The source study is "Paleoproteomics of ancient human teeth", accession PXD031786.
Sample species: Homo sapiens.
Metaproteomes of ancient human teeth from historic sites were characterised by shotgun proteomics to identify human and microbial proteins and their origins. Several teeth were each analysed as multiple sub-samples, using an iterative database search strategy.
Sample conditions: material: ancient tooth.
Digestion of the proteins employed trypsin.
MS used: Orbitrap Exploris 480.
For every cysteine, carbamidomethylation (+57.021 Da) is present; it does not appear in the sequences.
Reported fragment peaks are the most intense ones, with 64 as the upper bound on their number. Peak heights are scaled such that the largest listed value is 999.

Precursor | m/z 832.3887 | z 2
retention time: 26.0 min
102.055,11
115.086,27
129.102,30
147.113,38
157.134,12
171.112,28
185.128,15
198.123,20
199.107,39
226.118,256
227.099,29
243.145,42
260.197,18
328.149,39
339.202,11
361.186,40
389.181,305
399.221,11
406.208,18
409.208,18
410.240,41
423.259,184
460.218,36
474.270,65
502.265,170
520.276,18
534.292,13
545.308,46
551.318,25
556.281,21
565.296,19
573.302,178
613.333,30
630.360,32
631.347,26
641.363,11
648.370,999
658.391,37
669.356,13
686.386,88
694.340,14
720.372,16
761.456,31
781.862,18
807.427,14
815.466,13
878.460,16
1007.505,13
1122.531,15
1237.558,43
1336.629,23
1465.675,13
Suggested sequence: TPEVDDEALEK(fo)FDK (0.40)
What each peak is:
102.055,11 <immonium E>
115.086,27 <unassigned>
129.102,30 <y1-H2O>
147.113,38 <y1>
157.134,12 <unassigned>
171.112,28 <a2>
185.128,15 <unassigned>
198.123,20 <unassigned>
199.107,39 <b2>
226.118,256 <unassigned>
227.099,29 <unassigned>
243.145,42 <unassigned>
260.197,18 <unassigned>
328.149,39 <b3>
339.202,11 <unassigned>
361.186,40 <unassigned>
389.181,305 <unassigned>
399.221,11 <unassigned>
406.208,18 <unassigned>
409.208,18 <y3>
410.240,41 <unassigned>
423.259,184 <unassigned>
460.218,36 <unassigned>
474.270,65 <unassigned>
502.265,170 <unassigned>
520.276,18 <unassigned>
534.292,13 <unassigned>
545.308,46 <unassigned>
551.318,25 <unassigned>
556.281,21 <unassigned>
565.296,19 <y4>
573.302,178 <unassigned>
613.333,30 <unassigned>
630.360,32 <unassigned>
631.347,26 <unassigned>
641.363,11 <unassigned>
648.370,999 <unassigned>
658.391,37 <unassigned>
669.356,13 <unassigned>
686.386,88 <unassigned>
694.340,14 <y5>
720.372,16 <unassigned>
761.456,31 <unassigned>
781.862,18 <y13++>
807.427,14 <y6>
815.466,13 <unassigned>
878.460,16 <y7>
1007.505,13 <y8>
1122.531,15 <y9>
1237.558,43 <y10>
1336.629,23 <y11>
1465.675,13 <y12>